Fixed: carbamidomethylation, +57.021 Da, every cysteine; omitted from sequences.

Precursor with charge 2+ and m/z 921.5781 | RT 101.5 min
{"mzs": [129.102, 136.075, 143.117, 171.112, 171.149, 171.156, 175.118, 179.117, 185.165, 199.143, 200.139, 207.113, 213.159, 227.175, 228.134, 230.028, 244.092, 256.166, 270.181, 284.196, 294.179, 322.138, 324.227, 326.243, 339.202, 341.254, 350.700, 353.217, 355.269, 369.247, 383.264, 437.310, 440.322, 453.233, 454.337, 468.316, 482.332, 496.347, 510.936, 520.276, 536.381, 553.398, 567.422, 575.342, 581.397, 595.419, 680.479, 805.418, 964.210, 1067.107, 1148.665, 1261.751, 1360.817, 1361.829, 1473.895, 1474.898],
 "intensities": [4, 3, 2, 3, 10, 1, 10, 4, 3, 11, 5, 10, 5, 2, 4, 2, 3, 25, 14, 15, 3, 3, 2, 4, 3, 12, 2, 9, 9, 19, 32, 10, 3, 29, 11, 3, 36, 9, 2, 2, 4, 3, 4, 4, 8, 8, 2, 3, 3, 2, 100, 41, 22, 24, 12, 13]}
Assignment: VVGLLVLPYTVLVTLSR
Match confidence: 99%
Mods: none; Elemental formula: C88H152N20O22; Monoisotopic mass: 1841.1390 Da; Intensity explained: 74%; Cleavages seen: 8 of 16; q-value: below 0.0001; Species: Phaeodactylum tricornutum
Annotated peaks: 175.12 [y1], 575.34 [y5], 1148.67 [y10], 1261.75 [y11], 1360.82 [y12], 1473.90 [y13], 199.14 [b2], 256.17 [b3], 369.25 [b4], 482.33 [b5], 581.40 [b6], 171.15 [a2], 341.25 [a4], 454.34 [a5], 143.12 [GL-CO internal], 171.11 [GL internal], 185.17 [LV-CO internal], 213.16 [LV internal], 227.18 [LL internal], 270.18 [VGL internal], 284.20 [GLL internal], 326.24 [LLV internal], 383.26 [VGLL internal], 136.08 [imm Y], 1361.83 [y12 13C], 1474.90 [y13 13C]

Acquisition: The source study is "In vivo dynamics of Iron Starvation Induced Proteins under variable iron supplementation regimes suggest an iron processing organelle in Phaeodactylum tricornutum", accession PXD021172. Organism of origin: Phaeodactylum tricornutum. The digestion used trypsin. Data were collected on Q Exactive Plus.